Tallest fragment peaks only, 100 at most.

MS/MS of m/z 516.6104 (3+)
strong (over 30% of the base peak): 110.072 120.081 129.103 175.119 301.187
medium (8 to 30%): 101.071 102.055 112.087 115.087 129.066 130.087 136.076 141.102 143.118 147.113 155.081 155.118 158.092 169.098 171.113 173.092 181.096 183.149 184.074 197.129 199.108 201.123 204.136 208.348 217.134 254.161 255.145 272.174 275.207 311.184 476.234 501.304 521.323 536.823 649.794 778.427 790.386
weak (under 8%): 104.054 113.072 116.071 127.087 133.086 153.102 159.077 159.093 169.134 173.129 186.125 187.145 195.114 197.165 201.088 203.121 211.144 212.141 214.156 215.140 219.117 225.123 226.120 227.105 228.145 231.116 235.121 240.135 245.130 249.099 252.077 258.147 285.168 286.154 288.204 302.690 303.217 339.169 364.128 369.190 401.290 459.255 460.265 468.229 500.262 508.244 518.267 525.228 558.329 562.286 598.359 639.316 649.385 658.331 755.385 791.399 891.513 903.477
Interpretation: QLNTAELEQAFKR
Est. probability: 99%
Alternative assignments: none found
Error: -0.6 ppm; Matched intensity: 22%; Bond coverage: 6 of 12; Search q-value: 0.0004; Source protein: Carnitine O-acetyltransferase, mitochondrial (NCU08002, Q7SAN8); Protein positions: 249-261; Organism: Neurospora crassa; Order not fixed by the main ion series: Q1-E6, A10-F11
Matched peaks:
m/z 101.071: a1
m/z 102.055: imm E
m/z 112.087: imm R-NH3
m/z 120.081: imm F
m/z 158.092: y1-NH3
m/z 175.119: y1
m/z 214.156: a2
m/z 217.134: y3-NH3^2
m/z 225.123: b2-NH3
m/z 303.217: y2
m/z 339.169: b3-NH3
m/z 521.323: y4
m/z 639.316: b6-H2O
m/z 649.385: y5
m/z 778.427: y6
m/z 891.513: y7

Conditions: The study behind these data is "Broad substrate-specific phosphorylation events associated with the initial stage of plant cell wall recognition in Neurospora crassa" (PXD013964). The sample was prepared from Neurospora crassa. The sample: strain: FGSC 2489; genotype: wild type; medium: Vogel's salts, pre-grown on 2% sucrose; treatment: glucomannodextrins; dose: 2 mM; time: 2 minute; extract: IMAC phosphopeptide enrichment. The digest was prepared with trypsin. Measurements were performed with Q Exactive as the instrument.